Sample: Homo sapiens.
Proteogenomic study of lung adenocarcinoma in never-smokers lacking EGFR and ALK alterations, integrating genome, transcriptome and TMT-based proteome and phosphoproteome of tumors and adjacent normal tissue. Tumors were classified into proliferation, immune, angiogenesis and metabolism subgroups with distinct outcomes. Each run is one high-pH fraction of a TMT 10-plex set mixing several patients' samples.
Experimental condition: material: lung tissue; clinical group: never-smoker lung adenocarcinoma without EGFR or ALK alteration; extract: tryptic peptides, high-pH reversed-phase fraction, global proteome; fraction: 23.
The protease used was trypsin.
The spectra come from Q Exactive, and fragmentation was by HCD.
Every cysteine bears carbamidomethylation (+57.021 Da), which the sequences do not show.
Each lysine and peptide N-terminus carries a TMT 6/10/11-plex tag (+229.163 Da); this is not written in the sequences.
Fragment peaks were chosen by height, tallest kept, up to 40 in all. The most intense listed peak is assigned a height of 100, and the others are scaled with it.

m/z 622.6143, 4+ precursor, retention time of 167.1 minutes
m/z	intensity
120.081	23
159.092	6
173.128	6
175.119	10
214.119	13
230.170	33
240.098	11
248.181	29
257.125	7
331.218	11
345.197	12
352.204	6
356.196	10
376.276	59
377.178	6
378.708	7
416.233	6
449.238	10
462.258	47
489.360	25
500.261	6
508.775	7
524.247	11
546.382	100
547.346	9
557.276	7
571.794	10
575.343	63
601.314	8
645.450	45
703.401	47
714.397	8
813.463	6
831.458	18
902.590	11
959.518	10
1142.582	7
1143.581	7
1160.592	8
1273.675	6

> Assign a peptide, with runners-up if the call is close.
- TMIQQQGGSIVNVGSIVGLK	near certain

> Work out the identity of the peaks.
- y1, 376.28
- y2, 489.36
- y3, 546.38
- y4, 645.45
- y7, 902.59
- b1, 331.22
- b2, 462.26
- b3, 575.34
- b4, 703.40
- b5, 831.46
- b6, 959.52
- b9, 1160.59
- b10, 1273.68
- b9-H2O, 1142.58
- a3, 547.35
- int VN, 214.12
- int QQ, 257.13
- whole tag, 230.17
- b9-H2O M+1, 1143.58

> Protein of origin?
3-oxoacyl-[acyl-carrier-protein] reductase (CBR4, Q8N4T8), residues 121 to 140.

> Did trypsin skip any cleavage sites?
No, none.